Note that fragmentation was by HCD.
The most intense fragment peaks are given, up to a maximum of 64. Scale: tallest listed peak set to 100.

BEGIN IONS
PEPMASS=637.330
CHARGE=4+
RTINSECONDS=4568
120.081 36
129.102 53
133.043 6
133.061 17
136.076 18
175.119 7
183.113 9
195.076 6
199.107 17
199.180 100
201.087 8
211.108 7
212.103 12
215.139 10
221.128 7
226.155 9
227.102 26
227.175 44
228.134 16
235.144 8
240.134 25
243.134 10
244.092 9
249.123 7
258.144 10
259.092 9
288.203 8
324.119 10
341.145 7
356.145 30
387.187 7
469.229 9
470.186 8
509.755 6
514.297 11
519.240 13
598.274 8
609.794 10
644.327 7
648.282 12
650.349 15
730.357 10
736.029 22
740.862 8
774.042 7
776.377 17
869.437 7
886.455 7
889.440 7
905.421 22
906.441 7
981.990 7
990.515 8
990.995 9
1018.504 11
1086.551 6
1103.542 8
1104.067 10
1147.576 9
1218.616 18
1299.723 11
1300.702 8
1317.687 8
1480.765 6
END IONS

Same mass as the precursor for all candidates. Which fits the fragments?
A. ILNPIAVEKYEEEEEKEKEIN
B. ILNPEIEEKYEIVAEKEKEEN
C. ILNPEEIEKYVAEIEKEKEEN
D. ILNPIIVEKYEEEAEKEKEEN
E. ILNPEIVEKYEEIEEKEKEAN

ILNPEEIEKYVAEIEKEKEEN, listed as C. b and y ions matched to peaks: 8 for A, 11 for B, 14 for C, 9 for D and 6 for E.

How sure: firm, 99%
Ion assignments: 133.06 (y1), 136.08 (Imm-Y), 199.18 (a2), 227.18 (b2), 244.09 (y2-H2O), 341.15 (internal-NPE), 356.15 (internal-PEE), 387.19 (internal-EKE), 469.23 (internal-PEEI), 470.19 (internal-NPEE), 509.76 (y8++), 519.24 (y4), 598.27 (internal-PEEIE), 609.79 (y10++), 648.28 (y5), 736.03 (y18+++), 740.86 (y12++), 774.04 (y19+++), 776.38 (y6), 869.44 (y14++), 905.42 (y7), 1018.50 (y8), 1103.54 (y18++)